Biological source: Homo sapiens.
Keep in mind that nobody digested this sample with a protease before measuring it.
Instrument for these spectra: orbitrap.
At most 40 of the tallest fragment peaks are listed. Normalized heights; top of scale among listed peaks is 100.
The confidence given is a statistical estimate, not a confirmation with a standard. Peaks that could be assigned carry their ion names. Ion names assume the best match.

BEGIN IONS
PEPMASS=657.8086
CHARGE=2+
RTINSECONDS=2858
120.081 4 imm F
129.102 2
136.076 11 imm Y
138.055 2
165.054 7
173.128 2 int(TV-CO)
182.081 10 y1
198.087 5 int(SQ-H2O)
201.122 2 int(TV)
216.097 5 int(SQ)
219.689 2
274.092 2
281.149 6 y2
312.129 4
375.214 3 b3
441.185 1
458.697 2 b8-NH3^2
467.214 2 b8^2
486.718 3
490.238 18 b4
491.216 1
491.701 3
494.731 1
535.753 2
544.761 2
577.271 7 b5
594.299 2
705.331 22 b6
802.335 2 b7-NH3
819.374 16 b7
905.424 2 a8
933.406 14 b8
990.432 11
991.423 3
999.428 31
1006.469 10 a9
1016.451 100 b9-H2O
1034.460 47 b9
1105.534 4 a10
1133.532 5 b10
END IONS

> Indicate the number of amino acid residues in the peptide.
Length: 11 residues.

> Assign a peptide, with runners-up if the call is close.
RAFDSQNNTVY (confidence 99%)

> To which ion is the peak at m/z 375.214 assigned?
The peak at m/z 375.214 is the ion b3, which here means the first 3 residues (RAF), charge 1+.

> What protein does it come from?
Nuclear receptor ROR-alpha (RORA, P35398), residues 370 to 380.

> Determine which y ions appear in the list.
y1 and y2.

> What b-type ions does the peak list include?
b3, b4, b5, b6, b7, b8, b9 and b10.